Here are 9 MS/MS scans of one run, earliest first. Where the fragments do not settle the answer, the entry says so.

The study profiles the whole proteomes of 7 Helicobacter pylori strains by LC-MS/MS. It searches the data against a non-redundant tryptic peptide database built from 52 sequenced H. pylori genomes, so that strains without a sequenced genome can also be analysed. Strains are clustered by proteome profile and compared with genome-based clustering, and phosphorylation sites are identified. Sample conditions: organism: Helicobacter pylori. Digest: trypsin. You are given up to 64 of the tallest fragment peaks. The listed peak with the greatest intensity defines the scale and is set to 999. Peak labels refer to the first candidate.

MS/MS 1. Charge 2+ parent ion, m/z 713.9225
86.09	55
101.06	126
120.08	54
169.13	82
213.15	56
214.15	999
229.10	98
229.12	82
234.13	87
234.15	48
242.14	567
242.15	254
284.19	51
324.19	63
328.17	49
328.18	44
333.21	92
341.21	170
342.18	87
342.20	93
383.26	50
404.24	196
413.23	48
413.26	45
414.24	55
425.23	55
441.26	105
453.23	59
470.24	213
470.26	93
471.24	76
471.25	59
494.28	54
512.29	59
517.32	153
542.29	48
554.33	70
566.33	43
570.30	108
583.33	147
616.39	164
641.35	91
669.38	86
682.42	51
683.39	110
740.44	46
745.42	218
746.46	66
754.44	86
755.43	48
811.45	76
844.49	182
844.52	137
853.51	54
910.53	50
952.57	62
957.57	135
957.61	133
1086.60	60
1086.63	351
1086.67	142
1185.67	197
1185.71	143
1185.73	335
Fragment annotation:
333.21,y3 +VSK
404.24,y4 +A
616.39,y6 +VL
844.52,y8 +VE
957.61,y9 +L
1086.63,y10 +E
1185.71,y11 +V
242.15,b2 +(+57.02)-AL
470.26,b4 +VE
583.33,b5 +L
682.42,b6 +V
811.45,b7 +E
910.53,b8 +V
414.24,y8-NH3++
324.19,internal LVE-H2O
328.18,internal VEV
342.20,internal LVE
Suggested sequence: (+57.02)-ALVELVEVLAVSK (70%)

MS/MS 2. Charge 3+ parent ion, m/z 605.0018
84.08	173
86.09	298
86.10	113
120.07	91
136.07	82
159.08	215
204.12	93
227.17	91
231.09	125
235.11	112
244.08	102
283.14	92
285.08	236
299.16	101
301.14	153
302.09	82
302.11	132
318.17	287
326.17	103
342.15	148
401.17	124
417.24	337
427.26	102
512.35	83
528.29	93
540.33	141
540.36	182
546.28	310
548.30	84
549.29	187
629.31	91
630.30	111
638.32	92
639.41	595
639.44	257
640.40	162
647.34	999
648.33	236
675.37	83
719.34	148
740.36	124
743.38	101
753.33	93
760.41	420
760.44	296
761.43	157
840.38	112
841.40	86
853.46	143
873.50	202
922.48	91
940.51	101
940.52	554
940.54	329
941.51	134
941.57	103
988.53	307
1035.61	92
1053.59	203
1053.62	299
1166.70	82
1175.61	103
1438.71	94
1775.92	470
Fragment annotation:
417.24,y4
546.28,y5 +E
647.34,y6 +T
760.41,y7 +I
873.50,y8 +L
988.53,y9 +D
427.26,b4
540.36,b5 +L
639.41,b6 +V
940.52,b8 +WD
1053.62,b9 +L
1166.70,b10 +I
629.31,y6-H2O
630.30,y6-NH3
743.38,y7-NH3
1035.61,b9-H2O
84.08,imm. K-NH3
Suggested sequence: K(+57.02)AGILVWDLITEVNGK (45%) / (+57.02)-KAGILVWDLITEVNGK (15%)
Same sequence; the site is what is uncertain.

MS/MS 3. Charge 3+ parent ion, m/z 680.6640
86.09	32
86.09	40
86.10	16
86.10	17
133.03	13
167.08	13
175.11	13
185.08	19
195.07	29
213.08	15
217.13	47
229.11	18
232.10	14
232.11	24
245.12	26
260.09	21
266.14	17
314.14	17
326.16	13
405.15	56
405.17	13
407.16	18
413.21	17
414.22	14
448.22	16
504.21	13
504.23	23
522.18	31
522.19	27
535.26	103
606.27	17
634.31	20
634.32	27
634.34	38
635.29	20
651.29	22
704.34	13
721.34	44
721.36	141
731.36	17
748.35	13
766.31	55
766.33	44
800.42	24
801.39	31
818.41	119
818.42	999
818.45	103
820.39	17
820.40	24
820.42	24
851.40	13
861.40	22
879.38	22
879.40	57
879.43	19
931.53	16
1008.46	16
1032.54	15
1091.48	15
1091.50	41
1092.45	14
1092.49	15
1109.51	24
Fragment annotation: no ion series assigned
Suggested sequence: none found

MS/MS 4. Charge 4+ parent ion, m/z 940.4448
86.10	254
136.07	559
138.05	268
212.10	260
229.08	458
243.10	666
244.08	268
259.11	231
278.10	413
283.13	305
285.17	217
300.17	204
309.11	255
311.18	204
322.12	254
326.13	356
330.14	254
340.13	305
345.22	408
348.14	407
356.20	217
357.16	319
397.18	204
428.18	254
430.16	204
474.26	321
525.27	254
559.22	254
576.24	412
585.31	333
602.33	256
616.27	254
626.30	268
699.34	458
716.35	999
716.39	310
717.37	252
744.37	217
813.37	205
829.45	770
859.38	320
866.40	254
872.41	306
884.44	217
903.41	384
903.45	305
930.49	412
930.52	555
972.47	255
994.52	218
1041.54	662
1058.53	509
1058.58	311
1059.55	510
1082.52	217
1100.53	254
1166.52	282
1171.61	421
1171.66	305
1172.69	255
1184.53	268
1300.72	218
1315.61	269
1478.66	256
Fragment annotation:
345.22,y3 +LGR
474.26,y4 +E
602.33,y5 +Q
829.45,y7 +IN
930.49,y8 +T
1058.58,y9 +Q
1171.66,y10 +I
576.24,b5
1315.61,b12
1478.66,b13 +Y
585.31,y5-NH3
699.34,y6-NH3
1041.54,y9-NH3
559.22,b5-NH3
1184.53,b11-NH3
525.27,internal PQGIE
86.10,imm. L/I
Suggested sequence: NNPYSPQGIETNYYLNQNAYNQIQTINQELGR at M+1 (50%) / NNPYSPQGIETNYYLN(+0.98)QNAYNQIQTINQELGR (10%) / NNPYSPQGIETNYYLNQN(+0.98)AYNQIQTINQELGR (10%) / NNPYSPQGIETNYYLNQNAYN(+0.98)QIQTINQELGR (10%)
Deamidation and a 13C precursor both add about 1 Da.

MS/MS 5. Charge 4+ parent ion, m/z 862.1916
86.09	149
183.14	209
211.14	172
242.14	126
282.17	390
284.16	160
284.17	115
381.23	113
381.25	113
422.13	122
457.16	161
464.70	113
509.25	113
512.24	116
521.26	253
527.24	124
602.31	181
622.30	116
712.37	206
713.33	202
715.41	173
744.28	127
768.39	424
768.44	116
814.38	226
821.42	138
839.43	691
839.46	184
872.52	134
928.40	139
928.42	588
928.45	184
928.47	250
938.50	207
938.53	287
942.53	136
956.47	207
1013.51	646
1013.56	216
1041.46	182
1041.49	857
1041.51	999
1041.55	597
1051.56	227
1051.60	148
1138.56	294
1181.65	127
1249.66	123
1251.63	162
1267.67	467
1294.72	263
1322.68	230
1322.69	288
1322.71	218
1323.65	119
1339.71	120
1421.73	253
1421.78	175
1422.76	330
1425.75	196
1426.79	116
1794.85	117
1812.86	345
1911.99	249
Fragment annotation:
284.17,y2 +HK
768.39,y7
839.43,y8 +A
938.50,y9 +V
1051.60,y10 +I
1267.67,y12 +SE
1425.75,y14 +SA
713.33,b7
814.38,b8 +T
1323.65,b13
1422.76,b14 +V
1339.71,b28++
509.25,y4-H2O
821.42,y8-H2O
1249.66,y12-H2O
1794.85,y19-NH3
86.09,imm. L/I
Suggested sequence: AN(-17.03)GRAPYTDLPIAVLVNGGSASASEIVAGALQDHK (35%)

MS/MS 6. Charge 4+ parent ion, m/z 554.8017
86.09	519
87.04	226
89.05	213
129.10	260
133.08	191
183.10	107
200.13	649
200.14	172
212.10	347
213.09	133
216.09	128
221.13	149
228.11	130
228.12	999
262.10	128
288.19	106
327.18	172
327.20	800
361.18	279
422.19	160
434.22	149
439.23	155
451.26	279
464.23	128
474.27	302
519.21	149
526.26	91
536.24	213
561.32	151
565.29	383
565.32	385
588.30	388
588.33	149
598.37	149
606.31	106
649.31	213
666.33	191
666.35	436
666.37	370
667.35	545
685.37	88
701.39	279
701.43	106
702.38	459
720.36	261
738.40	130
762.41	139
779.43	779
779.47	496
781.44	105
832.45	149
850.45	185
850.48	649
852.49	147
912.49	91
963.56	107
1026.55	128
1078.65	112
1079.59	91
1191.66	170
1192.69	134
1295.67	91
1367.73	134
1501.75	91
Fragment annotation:
451.26,y3 +YIR
565.32,y4 +N
666.35,y5 +T
779.43,y6 +I
850.48,y7 +A
963.56,y8 +L
1191.66,y10 +NN
474.27,b4
701.39,b6 +NL
912.49,b8 +PN
762.41,y6-NH3
832.45,y7-H2O
200.14,a2
361.18,internal VFN
439.23,internal NLPN
Suggested sequence: (+57.02)-VAVFNLPNLNNLAITNYIR (35%) / (+57.02)-VAVFNLPNLNNLAITNYLR (35%)
Leucine and isoleucine cannot be told apart here.

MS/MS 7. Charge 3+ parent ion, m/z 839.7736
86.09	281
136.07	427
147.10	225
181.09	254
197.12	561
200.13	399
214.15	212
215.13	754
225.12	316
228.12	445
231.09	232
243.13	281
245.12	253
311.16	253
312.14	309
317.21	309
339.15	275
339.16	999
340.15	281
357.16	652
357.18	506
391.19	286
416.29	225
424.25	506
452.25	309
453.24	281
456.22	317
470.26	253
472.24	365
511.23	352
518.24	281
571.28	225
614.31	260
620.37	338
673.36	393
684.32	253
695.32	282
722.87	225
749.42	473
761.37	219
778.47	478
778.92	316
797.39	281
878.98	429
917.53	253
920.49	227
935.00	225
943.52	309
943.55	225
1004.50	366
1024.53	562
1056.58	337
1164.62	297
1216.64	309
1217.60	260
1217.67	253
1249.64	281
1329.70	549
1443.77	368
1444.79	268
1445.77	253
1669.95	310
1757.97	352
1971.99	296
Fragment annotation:
416.29,y4
620.37,y6 +GF
749.42,y7 +E
1056.58,y9 +LH(+57.02)
1216.64,y10 +C(+57.02)
1329.70,y11 +L
1443.77,y12 +N
778.92,y13++ +L
878.98,y15++ +SL
1024.53,y17++ +YQ
357.18,b3 +EIN
470.26,b4 +L
761.37,b6 +YQ
339.16,b3-H2O
340.15,b3-NH3
452.25,b4-H2O
453.24,b4-NH3
Suggested sequence: EINLYQSLLNLC(+57.02)LH(+57.02)EGFVGIK (75%)

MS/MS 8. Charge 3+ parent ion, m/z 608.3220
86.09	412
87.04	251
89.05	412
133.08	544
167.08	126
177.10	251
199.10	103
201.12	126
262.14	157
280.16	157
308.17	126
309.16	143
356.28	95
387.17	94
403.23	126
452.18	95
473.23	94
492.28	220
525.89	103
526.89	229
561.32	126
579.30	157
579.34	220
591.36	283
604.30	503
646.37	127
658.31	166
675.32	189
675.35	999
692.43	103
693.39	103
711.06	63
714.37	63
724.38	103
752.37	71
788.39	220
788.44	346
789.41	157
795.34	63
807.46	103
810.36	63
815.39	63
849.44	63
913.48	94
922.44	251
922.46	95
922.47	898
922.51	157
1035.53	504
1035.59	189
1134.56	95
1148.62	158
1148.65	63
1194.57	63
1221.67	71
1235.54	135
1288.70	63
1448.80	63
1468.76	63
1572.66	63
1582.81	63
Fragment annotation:
604.30,y5
675.35,y6 +A
308.17,b2 +(+57.02)-HI
492.28,b4 +LA
922.46,b8
1035.53,b9 +L
1148.62,b10 +I
473.23,y4-NH3
658.31,y6-NH3
561.32,b5-H2O
789.41,b7-H2O
86.09,imm. L/I
Suggested sequence: (+57.02)-HILASIDDLIANLDSR (20%) / H(+57.02)ILASIDDLIANLDSR (15%)
Same sequence; the site is what is uncertain.

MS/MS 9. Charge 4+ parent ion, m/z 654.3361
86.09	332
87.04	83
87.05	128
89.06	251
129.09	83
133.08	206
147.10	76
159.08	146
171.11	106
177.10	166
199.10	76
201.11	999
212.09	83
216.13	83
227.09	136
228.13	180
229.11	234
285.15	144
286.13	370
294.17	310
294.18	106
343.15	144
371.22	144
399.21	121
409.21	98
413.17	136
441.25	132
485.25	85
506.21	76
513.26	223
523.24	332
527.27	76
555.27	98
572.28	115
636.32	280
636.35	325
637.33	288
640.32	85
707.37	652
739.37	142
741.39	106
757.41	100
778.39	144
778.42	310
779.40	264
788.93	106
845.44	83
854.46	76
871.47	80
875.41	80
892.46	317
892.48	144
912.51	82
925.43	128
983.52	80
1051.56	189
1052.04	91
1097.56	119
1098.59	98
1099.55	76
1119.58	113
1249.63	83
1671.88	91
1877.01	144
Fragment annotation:
294.18,y2 +FK
409.21,y3 +D
523.24,y4 +N
636.32,y5 +L
707.37,y6 +A
778.42,y7 +A
892.46,y8 +N
1119.58,y10 +NL
788.93,y14++
1051.56,y18++
513.26,b5
739.37,b7 +PE
925.43,b8 +W
875.41,y8-NH3
1671.88,y15-H2O
1099.55,y19-H2O++
741.39,internal PEWISK
86.09,imm. L/I
Suggested sequence: DLGINPEWISKIENLNAALNDFK (80%) / DLGINPEWISKVE(+14.02)NLNAALNDFK (5%)